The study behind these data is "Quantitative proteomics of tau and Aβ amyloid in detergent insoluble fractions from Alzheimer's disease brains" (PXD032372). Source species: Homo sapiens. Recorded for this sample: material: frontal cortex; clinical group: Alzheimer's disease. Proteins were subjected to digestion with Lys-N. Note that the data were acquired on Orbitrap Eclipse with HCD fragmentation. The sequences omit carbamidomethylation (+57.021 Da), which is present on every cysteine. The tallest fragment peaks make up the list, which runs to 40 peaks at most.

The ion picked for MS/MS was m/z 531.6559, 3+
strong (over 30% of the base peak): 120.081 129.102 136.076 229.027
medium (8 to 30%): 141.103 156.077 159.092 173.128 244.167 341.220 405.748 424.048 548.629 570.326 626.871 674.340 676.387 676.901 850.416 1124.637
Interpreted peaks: y_2 +PK (244.167), y_3 +P (341.220), y_7²⁺ (405.748), y_11²⁺ (676.387), b_9²⁺ (570.326), b_10²⁺ +L (626.871), y_1-H2O (129.102), Imm-W (159.092)
Candidates:
1) KLWIIEARELPPK	90%
PTMs: none | Chemical formula: C76H125N19O18 | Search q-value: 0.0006 | Protein: Ras/Rap GTPase-activating protein SynGAP (SYNGAP1, Q96PV0) | Species: Homo sapiens | Residues the ladder does not order: K1-L2, W3-E6, A7-E9, P12-K13